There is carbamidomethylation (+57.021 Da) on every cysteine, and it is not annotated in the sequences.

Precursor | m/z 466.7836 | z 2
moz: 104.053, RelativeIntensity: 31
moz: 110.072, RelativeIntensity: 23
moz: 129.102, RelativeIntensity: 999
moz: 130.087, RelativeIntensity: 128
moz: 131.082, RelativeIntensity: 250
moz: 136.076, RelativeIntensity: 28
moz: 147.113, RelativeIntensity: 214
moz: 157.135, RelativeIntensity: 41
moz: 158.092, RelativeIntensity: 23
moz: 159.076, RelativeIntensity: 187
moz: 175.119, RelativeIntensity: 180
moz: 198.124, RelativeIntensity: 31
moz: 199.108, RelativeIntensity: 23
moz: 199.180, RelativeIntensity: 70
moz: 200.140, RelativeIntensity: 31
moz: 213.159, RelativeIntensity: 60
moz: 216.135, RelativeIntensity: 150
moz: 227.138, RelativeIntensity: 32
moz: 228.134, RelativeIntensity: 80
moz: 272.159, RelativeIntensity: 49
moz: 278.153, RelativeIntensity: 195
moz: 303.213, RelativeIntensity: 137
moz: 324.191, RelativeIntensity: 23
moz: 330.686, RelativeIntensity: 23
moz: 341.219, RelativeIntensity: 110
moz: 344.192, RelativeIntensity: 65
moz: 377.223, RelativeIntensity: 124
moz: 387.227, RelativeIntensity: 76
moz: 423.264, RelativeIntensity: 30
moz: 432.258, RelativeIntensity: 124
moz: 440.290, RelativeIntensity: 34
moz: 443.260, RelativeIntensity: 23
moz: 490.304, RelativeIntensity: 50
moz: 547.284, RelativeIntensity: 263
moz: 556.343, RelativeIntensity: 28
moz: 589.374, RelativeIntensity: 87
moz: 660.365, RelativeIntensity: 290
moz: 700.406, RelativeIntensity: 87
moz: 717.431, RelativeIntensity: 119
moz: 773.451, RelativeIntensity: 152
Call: SKQVIVMK (very strong)
Modified residues: none
Formula: C41H77N11O11S
Monoisotopic mass: 931.5525 Da
Error: +0.2 ppm
Matched intensity: 53%
Bonds covered: 7 of 7
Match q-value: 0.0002
Protein: NAD(P) transhydrogenase, mitochondrial (NNT, Q13423)
Position in protein: 1035-1042
Species: Homo sapiens
Annotated peaks: 104.053: immonium M, 129.102: y1-H2O, 130.087: y1-NH3, 147.113: y1, 198.124: b2-H2O, 199.108: b2-NH3, 216.135: b2, 278.153: y2, 341.219: int. QVI, 344.192: b3, 377.223: y3, 423.264: y7++, 443.260: b4, 490.304: y4, 556.343: b5, 589.374: y5, 700.406: y6-NH3, 717.431: y6
Further peaks fit a co-eluting peptide: SALLDEKR, 2+, precursor 466.26. Ions: 159.076: b2, 175.119: y1, 272.159: b3, 303.213: y2, 432.258: y3, 547.284: y4, 660.365: y5, 773.451: y6

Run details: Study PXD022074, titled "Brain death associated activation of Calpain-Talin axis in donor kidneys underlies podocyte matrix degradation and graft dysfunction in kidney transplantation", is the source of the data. This sample is of Homo sapiens origin. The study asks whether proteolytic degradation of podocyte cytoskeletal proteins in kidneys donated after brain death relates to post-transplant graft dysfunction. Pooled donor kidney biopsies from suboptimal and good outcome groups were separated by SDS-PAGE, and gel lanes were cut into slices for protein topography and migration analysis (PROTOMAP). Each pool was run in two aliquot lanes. Conditions of this sample: run type: fraction series; material: kidney cortex biopsy, pooled; fraction: gel slice 04. Protein cleavage by trypsin. Run on Q Exactive HF.